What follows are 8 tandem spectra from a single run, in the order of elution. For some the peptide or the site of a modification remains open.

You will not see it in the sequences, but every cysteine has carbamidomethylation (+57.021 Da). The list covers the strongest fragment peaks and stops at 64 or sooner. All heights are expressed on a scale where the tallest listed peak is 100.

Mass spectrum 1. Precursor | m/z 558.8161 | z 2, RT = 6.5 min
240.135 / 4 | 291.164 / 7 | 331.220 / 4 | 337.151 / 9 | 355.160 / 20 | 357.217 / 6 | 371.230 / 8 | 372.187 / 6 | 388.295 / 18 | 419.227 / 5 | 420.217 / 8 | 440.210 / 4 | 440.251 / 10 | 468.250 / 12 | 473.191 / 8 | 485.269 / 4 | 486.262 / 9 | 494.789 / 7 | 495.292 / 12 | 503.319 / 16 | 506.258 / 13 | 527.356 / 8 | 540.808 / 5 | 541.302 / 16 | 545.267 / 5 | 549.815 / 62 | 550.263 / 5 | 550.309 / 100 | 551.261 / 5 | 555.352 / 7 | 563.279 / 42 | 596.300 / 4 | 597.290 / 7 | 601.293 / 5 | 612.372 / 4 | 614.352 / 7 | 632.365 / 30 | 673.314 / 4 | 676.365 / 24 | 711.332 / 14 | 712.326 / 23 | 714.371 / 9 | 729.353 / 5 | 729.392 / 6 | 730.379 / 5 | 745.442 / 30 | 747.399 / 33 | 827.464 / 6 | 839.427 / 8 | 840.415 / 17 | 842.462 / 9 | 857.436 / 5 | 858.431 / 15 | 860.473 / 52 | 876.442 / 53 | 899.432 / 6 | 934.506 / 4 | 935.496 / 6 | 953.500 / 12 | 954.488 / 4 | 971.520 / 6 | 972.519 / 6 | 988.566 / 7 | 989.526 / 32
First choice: QKDLEDKLK
P(correct): 75%
Fragment assignments: 550.309 (precursor-NH3++) | 549.815 (precursor-H2O++) | 860.473 (y7) | 745.442 (y6) | 632.365 (y5) | 712.326 (b6-NH3) | 355.160 (b3-NH3) | 388.295 (y3) | 840.415 (b7-NH3) | 503.319 (y4) | 711.332 (b6-H2O) | 953.500 (b8-NH3) | 468.250 (b4-NH3) | 842.462 (y7-H2O) | 839.427 (b7-H2O) | 473.191 (int. DLED) | 420.217 (b7-H2O++) | 988.566 (y8) | 614.352 (y5-H2O) | 494.789 (y8++) | 597.290 (b5-NH3) | 372.187 (b3) | 857.436 (b7) | 729.353 (b6) | 596.300 (b5-H2O) | 240.135 (b2-NH3) | 485.269 (b4)

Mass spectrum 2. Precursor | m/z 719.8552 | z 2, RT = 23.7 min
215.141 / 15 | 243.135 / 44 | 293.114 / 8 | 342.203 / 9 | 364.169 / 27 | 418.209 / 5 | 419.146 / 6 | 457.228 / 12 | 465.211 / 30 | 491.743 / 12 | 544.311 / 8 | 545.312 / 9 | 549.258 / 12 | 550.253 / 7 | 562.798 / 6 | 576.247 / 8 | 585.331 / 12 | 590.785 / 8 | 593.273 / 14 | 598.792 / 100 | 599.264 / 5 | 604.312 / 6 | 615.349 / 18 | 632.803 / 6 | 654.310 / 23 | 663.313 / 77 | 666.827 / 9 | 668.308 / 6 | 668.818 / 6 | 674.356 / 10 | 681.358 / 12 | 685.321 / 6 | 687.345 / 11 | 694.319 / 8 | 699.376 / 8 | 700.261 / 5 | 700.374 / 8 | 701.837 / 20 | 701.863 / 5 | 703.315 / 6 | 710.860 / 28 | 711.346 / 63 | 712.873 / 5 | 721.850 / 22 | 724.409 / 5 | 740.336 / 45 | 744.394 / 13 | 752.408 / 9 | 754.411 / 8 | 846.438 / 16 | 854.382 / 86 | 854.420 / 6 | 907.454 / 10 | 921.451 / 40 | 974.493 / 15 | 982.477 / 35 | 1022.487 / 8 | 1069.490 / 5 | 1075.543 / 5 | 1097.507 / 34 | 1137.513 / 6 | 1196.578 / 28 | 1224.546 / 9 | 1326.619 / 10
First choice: IEVDKNFQTGCK
P(correct): 75%
Fragment assignments: 598.792 (y10++) | 854.382 (y7) | 663.313 (y11++) | 711.346 (precursor-NH3++) | 740.336 (y6) | 243.135 (b2) | 982.477 (y8) | 1097.507 (y9) | 465.211 (y4) | 1196.578 (y10) | 364.169 (y3) | 654.310 (y11-H2O++) | 846.438 (b7) | 974.493 (b8) | 215.141 (a2) | 593.273 (y5) | 549.258 (y9++) | 681.358 (b6-H2O) | 457.228 (b4) | 585.331 (b5) | 491.743 (y8++) | 342.203 (b3) | 699.376 (b6) | 576.247 (y5-NH3) | 1075.543 (b9)

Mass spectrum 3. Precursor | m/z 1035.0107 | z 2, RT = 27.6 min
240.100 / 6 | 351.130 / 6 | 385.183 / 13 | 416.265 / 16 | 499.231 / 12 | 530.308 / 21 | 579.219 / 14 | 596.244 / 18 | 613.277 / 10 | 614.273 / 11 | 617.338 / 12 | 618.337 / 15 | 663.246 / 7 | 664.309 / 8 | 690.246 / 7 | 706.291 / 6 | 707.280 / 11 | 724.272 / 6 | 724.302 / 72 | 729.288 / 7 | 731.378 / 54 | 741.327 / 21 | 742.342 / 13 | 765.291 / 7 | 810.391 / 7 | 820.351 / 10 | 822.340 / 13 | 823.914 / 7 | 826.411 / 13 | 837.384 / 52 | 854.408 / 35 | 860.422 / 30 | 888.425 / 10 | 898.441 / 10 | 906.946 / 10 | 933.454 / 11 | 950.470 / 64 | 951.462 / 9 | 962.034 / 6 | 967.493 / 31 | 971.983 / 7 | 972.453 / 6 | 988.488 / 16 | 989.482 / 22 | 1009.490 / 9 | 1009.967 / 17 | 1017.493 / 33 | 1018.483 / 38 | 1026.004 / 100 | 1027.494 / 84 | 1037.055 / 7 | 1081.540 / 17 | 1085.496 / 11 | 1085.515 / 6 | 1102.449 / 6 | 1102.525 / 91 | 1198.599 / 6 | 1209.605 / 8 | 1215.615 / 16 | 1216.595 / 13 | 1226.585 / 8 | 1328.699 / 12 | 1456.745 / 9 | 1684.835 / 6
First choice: unidentified

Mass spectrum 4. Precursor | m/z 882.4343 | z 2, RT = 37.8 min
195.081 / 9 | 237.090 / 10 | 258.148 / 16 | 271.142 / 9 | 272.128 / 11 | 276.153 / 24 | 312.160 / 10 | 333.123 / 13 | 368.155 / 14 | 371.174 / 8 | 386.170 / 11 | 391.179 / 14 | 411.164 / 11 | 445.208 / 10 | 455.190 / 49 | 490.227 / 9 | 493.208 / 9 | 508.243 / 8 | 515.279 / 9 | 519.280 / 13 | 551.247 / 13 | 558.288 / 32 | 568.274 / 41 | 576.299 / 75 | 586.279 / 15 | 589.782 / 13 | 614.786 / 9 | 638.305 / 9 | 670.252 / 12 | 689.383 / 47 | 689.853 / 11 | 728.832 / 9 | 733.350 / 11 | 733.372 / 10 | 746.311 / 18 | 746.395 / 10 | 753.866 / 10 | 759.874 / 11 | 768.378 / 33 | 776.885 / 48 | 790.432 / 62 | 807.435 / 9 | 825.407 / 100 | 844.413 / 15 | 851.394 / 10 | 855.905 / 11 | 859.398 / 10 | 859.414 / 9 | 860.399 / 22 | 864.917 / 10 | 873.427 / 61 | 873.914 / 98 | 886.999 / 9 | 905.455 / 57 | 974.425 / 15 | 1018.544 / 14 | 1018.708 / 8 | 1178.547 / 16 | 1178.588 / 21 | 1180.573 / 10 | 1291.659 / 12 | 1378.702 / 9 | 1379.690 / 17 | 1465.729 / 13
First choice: NP(ox)ASSLCLDTLGKDEK
P(correct): 55%
Fragment assignments: 825.407 (y15++) | 873.914 (precursor-NH3++) | 576.299 (y5) | 790.432 (y7) | 873.427 (precursor-H2O++) | 905.455 (y8) | 455.190 (b5-H2O) | 689.383 (y6) | 568.274 (b6-H2O) | 558.288 (y5-H2O) | 276.153 (y2) | 1178.588 (y10) | 746.311 (b7) | 258.148 (y2-H2O) | 586.279 (b6) | 974.425 (b9) | 368.155 (b4-H2O) | 391.179 (y3) | 1018.544 (y9) | 1465.729 (y13) | 589.782 (y10++) | 519.280 (y4) | 1291.659 (y11) | 386.170 (b4) | 689.853 (y12++) | 759.874 (y14-H2O++) | 859.398 (b8) | 733.372 (y13++) | 271.142 (a3) | 1378.702 (y12)

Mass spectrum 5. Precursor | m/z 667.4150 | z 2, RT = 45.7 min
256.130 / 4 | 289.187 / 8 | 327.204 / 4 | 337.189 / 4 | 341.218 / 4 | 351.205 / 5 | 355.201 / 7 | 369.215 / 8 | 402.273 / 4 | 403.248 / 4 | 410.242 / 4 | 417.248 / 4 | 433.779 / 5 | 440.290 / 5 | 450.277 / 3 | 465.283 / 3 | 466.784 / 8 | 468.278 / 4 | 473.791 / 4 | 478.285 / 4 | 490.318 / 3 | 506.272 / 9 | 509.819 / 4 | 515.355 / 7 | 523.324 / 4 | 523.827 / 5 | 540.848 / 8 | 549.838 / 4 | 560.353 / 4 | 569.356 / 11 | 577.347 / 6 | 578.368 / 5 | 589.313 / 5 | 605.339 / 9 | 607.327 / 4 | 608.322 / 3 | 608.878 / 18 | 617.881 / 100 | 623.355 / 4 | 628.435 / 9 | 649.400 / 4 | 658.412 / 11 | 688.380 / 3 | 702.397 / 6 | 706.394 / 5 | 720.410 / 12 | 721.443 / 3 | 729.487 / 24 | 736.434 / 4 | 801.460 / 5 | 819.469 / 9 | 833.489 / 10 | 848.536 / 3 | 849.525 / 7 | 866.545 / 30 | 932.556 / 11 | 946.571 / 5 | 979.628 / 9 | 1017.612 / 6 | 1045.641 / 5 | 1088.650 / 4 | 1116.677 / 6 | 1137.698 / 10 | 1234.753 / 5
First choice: VPGTIHTILLAAK
P(correct): 99%
Fragment assignments: 617.881 (y12++) | 866.545 (y8) | 729.487 (y7) | 608.878 (y12-H2O++) | 932.556 (b9) | 658.412 (precursor-H2O++) | 569.356 (y11++) | 1137.698 (y11) | 979.628 (y9) | 628.435 (y6) | 605.339 (b6) | 506.272 (int. PGTIH) | 819.469 (b8) | 466.784 (b9++) | 369.215 (int. PGTI) | 289.187 (y3) | 540.848 (y10++) | 849.525 (y8-NH3) | 355.201 (b4) | 515.355 (y5) | 577.347 (a6) | 1116.677 (b11) | 1045.641 (b10) | 433.779 (y8++) | 801.460 (b8-H2O) | 706.394 (b7) | 440.290 (a5) | 523.827 (b10++ isotope) | 1234.753 (y12) | 410.242 (b8++) | 337.189 (b4-H2O) | 560.353 (y11-H2O++) | 327.204 (a4) | 402.273 (y4) | 256.130 (int. PGT) | 549.838 (b11-H2O++) | 523.324 (b10++) | 468.278 (b5) | 688.380 (b7-H2O) | 490.318 (y9++) | 465.283 (int. IHTI) | 848.536 (y8-H2O) | 450.277 (b5-H2O)

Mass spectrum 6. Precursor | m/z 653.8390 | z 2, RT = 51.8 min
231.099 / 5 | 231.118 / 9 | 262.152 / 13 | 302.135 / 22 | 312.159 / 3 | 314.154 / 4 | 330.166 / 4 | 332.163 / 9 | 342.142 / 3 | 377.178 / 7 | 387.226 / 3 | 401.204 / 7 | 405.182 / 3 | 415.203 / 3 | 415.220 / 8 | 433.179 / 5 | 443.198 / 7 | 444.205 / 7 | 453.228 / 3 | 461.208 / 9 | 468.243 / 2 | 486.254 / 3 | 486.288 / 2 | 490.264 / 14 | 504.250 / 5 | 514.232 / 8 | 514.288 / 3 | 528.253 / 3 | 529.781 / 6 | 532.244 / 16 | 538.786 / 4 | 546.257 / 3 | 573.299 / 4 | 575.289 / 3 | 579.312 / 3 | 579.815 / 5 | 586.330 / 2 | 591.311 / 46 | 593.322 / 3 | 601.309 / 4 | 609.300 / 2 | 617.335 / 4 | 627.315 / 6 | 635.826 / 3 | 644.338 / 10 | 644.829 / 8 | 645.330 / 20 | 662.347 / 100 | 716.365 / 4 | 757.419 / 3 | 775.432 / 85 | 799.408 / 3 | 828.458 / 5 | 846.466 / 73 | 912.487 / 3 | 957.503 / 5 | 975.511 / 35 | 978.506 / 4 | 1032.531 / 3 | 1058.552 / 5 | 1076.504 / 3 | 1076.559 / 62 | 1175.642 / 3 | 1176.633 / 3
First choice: none found

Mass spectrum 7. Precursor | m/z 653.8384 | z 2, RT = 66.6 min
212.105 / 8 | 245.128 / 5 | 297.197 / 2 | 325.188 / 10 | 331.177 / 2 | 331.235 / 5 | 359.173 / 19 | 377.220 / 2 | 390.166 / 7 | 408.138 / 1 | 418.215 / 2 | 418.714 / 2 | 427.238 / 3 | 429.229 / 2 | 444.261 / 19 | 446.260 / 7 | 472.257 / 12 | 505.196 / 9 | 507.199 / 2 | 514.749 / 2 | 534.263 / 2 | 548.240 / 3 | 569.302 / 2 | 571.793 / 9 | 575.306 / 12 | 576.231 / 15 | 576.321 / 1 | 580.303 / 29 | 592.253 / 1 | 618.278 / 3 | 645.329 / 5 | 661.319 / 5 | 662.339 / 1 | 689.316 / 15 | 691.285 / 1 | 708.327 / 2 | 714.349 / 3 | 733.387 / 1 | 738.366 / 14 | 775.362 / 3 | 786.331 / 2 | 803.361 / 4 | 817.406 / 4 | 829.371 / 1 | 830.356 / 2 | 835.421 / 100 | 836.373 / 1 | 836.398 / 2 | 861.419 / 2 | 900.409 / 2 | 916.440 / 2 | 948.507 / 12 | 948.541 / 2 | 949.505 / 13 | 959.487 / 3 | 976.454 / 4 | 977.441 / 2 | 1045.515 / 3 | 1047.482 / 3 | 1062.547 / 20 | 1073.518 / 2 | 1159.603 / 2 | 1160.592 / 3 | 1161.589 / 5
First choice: unidentified

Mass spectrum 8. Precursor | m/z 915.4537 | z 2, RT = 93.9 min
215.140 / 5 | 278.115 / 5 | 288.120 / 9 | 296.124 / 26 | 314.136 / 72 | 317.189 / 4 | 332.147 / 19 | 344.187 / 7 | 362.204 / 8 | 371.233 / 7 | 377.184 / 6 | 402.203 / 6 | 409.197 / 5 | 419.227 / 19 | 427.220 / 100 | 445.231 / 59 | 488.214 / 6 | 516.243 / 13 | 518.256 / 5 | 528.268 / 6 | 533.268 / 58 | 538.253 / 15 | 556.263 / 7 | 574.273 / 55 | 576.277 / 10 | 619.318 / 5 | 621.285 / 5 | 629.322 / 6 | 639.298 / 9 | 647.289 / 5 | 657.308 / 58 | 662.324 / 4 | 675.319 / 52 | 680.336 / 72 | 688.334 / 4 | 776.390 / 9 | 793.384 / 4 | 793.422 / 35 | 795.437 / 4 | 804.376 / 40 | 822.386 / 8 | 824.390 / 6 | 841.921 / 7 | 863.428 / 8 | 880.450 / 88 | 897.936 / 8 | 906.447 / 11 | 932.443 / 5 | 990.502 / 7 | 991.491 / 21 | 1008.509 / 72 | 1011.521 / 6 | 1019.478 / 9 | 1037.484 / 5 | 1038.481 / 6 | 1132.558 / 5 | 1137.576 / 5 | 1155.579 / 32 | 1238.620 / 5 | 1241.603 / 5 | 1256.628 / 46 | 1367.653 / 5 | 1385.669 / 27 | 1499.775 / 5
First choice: (fo)-TTTLETFQSLFNGNTK
P(correct): 65%
Other contenders: T(fo)TTLETFQSLFNGNTK (10%); TT(fo)TLETFQSLFNGNTK (10%); TTT(fo)LETFQSLFNGNTK (10%)
The site of the modification is ambiguous.
Fragment assignments, taking the likeliest candidate: 427.220 (b4-H2O) | 880.450 (y8) | 1008.509 (y9) | 314.136 (b3-H2O) | 680.336 (y6) | 445.231 (b4) | 533.268 (y5) | 657.308 (b6-H2O) | 574.273 (b5) | 675.319 (b6) | 1256.628 (y11) | 804.376 (b7-H2O) | 793.422 (y7) | 1155.579 (y10) | 1385.669 (y12) | 991.491 (y9-NH3) | 419.227 (y4) | 332.147 (b3) | 516.243 (y5-NH3) | 906.447 (precursor-H2O++) | 776.390 (y7-NH3) | 1019.478 (b9-H2O) | 362.204 (y3) | 863.428 (y8-NH3) | 822.386 (b7) | 990.502 (y9-H2O) | 841.921 (y15-H2O++) | 556.263 (b5-H2O) | 402.203 (y4-NH3) | 377.184 (int. TFQ) | 1038.481 (b9 isotope) | 932.443 (b8-H2O) | 1037.484 (b9) | 1132.558 (b10-H2O) | 1367.653 (y12-H2O) | 215.140 (int. TL) | 1238.620 (y11-H2O) | 1137.576 (y10-H2O) | 662.324 (y6-H2O)

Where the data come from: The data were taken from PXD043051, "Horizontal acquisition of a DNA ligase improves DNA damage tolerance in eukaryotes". The sample originates from Adineta vaga. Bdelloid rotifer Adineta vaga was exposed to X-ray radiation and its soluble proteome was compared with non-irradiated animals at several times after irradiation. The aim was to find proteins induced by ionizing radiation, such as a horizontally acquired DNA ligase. Sample conditions: material: whole animal soluble protein extract. Proteins were proteolysed with trypsin. Run on timsTOF Pro.